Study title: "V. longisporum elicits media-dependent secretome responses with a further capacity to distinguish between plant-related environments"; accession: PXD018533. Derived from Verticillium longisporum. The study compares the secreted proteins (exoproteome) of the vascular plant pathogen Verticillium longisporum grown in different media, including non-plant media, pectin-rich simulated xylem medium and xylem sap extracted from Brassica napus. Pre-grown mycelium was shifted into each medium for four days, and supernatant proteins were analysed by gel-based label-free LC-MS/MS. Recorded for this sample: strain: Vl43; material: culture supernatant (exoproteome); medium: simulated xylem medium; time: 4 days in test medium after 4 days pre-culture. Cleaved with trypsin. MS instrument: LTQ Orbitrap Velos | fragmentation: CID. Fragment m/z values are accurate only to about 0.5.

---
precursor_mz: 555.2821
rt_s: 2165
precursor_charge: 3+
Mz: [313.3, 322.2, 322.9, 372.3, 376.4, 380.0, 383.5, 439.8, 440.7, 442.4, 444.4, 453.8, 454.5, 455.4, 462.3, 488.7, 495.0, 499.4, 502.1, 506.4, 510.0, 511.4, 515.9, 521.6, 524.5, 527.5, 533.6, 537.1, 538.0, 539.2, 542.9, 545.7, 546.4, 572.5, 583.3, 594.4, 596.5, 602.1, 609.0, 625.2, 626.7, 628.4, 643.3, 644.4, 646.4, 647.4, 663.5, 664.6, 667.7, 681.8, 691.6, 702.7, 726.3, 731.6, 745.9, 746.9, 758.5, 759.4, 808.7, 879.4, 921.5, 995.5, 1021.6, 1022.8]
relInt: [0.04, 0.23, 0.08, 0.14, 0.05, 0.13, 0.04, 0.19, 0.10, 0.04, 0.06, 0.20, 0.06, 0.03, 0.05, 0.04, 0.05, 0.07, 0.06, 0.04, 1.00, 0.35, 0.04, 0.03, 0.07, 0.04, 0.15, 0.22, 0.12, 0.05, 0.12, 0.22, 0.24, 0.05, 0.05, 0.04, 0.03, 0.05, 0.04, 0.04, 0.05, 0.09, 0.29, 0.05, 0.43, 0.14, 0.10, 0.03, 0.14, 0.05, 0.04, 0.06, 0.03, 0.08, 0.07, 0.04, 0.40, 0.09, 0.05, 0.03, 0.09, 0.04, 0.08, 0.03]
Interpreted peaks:
y6^2+	322.2
b7^2+	372.3
y7^2+	380.0
b8^2+	453.8
b5	499.4
y9^2+	510.0
b9^2+	511.4
y5	546.4
y10^2+	583.3
b6-H2O	628.4
y6	643.3
y6 iso1	644.4
b6	646.4
b6 iso1	647.4
y12^2+ or b12^2+	667.7
y13^2+	731.6
y7	758.5
y8	921.5
b9	1021.6
Candidate peptides:
- DSKPAFPYDPNTIAK (99%)
Mods: none
Formula: C76H114N18O24
Monoisotopic mass: 1662.8253 Da
Precursor mass error: -0.5 ppm
Bonds covered: 7 of 14
Residues whose order the peaks leave open: D1-S2, K3-A5, N11-K15